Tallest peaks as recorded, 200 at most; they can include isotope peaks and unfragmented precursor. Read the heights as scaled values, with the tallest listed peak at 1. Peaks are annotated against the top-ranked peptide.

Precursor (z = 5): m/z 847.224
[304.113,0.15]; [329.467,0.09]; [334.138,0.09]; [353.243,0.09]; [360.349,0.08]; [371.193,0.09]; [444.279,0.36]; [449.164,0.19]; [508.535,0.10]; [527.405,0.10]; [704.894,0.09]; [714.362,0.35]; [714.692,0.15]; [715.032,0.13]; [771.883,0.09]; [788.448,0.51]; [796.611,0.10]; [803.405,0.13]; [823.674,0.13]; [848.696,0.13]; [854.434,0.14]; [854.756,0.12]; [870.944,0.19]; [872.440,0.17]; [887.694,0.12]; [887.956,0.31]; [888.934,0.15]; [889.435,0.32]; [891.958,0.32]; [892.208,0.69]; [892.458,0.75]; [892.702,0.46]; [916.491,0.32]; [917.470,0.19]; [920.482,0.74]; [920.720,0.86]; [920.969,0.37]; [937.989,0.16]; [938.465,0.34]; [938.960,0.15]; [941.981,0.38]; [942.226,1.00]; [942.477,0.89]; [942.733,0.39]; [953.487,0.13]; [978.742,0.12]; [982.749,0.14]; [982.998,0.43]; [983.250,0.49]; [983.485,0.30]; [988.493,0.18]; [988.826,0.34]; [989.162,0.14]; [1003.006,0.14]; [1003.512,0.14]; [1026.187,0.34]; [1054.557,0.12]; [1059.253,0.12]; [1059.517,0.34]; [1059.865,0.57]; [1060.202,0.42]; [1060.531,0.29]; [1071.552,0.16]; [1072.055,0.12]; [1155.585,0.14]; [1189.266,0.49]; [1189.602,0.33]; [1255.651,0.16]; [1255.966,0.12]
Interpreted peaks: 444.28 y4, 788.45 y8, 771.88 y14++, 888.93 y16++ +YA, 938.47 y17++ +V, 714.36 y19+++ +HK, 854.43 y22+++ +YEK, 1255.65 y34+++, 304.11 b3 +DST, 449.16 b4-H2O, 714.69 y19+++ M+1, 715.03 y19+++ M+2, 889.44 y16++ M+1, 938.96 y17++ M+1
Potential peptides:
  DSTYSLSSTLTLSKADYEKHKVYAC[+57.0215]EVTHQGLSSPVTK via the M+1 peak: 0.60
Neutral mass: 4231.084 Da (M+1 peak)

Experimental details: Sample species: Homo sapiens. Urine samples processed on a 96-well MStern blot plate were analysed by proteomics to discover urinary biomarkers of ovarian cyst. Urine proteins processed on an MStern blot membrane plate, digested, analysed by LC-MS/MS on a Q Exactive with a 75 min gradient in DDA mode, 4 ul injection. The sample: material: urine; method: MStern blot, Q Exactive, 75 min gradient, DDA. Enzyme used for proteolysis: trypsin. How were the ions fragmented? By HCD.